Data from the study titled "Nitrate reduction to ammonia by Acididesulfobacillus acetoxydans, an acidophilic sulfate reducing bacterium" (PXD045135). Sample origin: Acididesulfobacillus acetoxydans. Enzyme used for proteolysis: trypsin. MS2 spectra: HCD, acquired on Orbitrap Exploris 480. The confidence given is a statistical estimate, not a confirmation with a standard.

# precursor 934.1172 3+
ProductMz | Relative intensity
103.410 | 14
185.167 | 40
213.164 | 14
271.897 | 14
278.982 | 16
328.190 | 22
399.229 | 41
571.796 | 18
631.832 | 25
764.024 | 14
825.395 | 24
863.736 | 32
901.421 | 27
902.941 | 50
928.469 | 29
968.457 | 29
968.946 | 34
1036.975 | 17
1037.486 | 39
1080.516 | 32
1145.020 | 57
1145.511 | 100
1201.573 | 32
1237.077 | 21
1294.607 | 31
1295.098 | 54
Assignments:
- y11(2+), 631.832
- y15(2+), 902.941
- y17(2+), 1036.975
- y18(2+), 1080.516
- y19(2+), 1145.020
- y20(2+), 1201.573
- y21(2+), 1237.077
- y22(2+), 1294.607
- b2, 213.164
- b3, 328.190
- b4, 399.229
- b17(2+), 968.457
- a2, 185.167
- y17(2+) iso1, 1037.486
Assignment: VLDAIESHMYYSEPGRSDEAVYLR (prob. 0.90)
Error: +4.4 ppm | Cleavages seen: 9 of 23 | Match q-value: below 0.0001 | From protein: HD/PDEase domain protein (DEACI_2523, A0A8S0VXF6) | Position in protein: 93-116 | Species: Acididesulfobacillus acetoxydans | Measured neutral mass: 2799.330 Da | Order taken from the database: V1-L2, H8-M9, Y10-E13, P14-S17, D18-R24